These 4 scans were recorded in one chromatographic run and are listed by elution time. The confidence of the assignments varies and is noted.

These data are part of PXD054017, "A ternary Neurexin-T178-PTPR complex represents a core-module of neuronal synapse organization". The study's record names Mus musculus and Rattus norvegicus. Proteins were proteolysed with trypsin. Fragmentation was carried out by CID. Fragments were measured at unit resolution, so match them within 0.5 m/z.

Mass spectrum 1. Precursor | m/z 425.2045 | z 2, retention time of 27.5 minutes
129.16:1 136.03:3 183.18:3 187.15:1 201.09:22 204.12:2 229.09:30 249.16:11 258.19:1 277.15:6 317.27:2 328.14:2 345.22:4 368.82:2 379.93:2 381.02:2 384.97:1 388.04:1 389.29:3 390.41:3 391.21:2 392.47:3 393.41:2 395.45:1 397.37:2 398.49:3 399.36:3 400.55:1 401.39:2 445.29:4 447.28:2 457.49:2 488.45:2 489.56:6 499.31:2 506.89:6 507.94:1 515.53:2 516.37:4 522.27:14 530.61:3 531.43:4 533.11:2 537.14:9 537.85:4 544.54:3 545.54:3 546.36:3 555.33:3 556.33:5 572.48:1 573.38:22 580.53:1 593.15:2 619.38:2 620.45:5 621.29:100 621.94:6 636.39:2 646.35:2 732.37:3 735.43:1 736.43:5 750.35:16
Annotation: no ion series assigned
Top candidate: not identified
Neutral mass: 848.394 Da

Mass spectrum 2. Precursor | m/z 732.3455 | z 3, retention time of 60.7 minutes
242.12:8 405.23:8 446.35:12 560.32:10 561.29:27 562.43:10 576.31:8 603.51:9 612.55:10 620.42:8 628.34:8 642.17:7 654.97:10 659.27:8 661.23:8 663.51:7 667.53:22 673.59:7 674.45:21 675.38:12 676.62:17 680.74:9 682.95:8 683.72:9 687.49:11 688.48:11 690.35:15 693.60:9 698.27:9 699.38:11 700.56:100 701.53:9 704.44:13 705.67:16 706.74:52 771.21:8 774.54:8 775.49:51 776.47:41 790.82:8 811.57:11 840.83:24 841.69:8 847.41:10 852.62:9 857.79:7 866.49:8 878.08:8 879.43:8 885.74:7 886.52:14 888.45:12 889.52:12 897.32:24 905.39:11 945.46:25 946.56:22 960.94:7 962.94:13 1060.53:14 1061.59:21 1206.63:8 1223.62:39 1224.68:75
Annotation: no ion series assigned
Top candidate: unassigned
Neutral mass: 2194.015 Da

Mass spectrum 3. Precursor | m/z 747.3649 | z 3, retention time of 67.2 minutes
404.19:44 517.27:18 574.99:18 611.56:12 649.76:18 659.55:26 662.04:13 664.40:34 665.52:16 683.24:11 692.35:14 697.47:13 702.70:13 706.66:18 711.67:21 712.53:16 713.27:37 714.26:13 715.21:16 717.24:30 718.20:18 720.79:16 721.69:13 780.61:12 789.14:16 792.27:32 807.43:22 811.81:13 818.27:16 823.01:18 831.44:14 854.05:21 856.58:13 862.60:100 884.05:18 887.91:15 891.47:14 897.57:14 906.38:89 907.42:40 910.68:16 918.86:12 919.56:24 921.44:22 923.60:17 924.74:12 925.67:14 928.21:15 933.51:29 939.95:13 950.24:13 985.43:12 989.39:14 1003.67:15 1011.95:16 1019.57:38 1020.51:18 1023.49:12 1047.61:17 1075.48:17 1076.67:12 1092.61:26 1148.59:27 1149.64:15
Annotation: no ion series assigned
Top candidate: none found
Neutral mass: 2239.073 Da

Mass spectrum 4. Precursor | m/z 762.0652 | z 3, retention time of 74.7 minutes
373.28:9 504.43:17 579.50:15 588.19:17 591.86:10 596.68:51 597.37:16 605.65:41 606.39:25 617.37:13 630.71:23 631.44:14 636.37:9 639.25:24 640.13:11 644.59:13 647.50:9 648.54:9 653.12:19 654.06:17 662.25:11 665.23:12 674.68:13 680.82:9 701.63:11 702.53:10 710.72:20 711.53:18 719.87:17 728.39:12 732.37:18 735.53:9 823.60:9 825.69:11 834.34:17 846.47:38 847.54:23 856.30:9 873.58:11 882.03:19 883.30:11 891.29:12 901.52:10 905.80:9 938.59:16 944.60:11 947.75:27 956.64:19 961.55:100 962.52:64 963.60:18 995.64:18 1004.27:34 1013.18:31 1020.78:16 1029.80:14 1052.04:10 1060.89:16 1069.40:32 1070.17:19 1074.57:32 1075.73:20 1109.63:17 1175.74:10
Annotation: no ion series assigned
Top candidate: unknown
Neutral mass: 2283.174 Da